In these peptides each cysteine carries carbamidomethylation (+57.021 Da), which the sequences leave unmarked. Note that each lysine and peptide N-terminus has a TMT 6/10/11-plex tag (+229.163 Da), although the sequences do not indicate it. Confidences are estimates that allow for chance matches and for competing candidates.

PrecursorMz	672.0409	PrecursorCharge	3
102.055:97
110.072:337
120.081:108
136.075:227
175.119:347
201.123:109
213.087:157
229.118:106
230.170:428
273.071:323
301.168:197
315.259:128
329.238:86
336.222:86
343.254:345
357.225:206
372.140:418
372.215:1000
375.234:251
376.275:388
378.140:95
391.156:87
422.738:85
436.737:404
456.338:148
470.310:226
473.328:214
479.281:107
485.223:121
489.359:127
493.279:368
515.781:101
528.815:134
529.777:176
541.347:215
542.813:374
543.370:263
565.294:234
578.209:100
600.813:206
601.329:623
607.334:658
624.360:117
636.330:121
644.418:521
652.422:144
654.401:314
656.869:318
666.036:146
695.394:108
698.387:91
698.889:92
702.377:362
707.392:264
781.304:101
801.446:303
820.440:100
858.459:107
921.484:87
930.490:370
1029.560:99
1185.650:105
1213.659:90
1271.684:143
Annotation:
  102.06 immonium E
  175.12 y1+
  201.12 internal VT
  229.12 internal VE
  230.17 cleaved tag
  301.17 y5++
  315.26 a1+
  343.25 b1+
  357.23 y3-H2O+
  372.22 b4++
  375.23 y3+
  436.74 b5++
  493.28 b6++
  542.81 b7++
  601.33 y5+
  607.33 b8++
  656.87 b9++
  666.04 precursor-H2O+++
  698.39 b10-H2O++
  698.89 b10-H2O++ M+1
  702.38 y6+
  707.39 b10++
  801.45 y7+
  820.44 b12++
  930.49 y8+
  1029.56 y9+
  1213.66 b8+
  1271.68 y11+
Likeliest peptide: IREDELVEVTPESIR
Posterior probability: 99%
Mods: only the fixed ones
Calculated mass: 2013.0945 Da
Error: +3.1 ppm
Observed mass: 2013.101 Da

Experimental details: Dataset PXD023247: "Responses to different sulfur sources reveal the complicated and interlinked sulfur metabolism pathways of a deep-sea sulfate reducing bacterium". Organism of origin: Oceanidesulfovibrio marinus. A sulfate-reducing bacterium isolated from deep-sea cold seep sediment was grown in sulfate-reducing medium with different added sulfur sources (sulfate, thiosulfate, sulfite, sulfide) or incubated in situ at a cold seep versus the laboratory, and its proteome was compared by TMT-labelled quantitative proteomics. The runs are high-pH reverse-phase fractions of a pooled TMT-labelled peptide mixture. Protein digestion was performed with trypsin. Recorded with HCD fragmentation (instrument: Q Exactive Plus).